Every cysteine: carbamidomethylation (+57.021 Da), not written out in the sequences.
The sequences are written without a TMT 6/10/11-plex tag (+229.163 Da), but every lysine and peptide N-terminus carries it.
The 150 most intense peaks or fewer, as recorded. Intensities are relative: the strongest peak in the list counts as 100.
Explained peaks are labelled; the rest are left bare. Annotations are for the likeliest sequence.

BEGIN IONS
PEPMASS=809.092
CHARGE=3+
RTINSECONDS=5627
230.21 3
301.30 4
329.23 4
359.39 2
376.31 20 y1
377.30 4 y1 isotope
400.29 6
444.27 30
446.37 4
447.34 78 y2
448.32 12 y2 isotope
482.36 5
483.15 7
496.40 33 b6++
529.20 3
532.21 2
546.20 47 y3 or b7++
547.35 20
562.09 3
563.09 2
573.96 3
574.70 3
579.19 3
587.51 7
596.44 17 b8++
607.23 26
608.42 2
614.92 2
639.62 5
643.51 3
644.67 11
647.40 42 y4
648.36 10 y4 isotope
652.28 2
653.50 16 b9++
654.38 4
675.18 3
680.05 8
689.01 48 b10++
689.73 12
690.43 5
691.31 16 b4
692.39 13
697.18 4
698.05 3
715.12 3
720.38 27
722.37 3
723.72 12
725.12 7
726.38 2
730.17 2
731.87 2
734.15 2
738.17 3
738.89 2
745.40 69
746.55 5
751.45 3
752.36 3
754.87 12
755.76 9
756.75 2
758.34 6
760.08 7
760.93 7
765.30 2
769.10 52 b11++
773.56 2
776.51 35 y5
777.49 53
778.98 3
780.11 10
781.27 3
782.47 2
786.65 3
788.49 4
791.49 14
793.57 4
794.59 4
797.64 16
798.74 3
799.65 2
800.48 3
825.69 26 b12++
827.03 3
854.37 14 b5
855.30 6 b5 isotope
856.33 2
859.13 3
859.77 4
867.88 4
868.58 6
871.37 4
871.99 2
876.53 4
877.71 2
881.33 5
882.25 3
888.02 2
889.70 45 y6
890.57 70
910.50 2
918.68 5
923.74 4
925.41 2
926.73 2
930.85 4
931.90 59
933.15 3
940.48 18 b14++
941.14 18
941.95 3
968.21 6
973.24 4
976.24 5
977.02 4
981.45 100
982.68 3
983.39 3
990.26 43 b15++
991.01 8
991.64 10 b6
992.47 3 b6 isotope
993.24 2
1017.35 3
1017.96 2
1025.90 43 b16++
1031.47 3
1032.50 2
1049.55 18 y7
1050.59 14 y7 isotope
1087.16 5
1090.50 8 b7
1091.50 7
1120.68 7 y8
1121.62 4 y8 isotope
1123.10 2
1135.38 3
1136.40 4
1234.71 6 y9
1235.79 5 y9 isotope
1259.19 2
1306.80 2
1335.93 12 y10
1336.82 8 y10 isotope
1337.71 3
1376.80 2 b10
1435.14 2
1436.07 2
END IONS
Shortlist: {"QGFEYHVTNACLETVAK": 0.99}
Elemental formula: C102[13C]8H171N25[15N]2O32S; Bonds covered: 13 of 16; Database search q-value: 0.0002

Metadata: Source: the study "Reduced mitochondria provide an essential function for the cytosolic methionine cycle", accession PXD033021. Source species: Paratrimastix pyriformis. Conditions of this sample: material: cells; tmt channels: differential centrifugation subcellular fractions (LOPIT). The digestion used trypsin. Peptides were fragmented with CID and the spectra were recorded on Orbitrap Fusion. Fragment masses are of low resolution, good to about 0.5 m/z.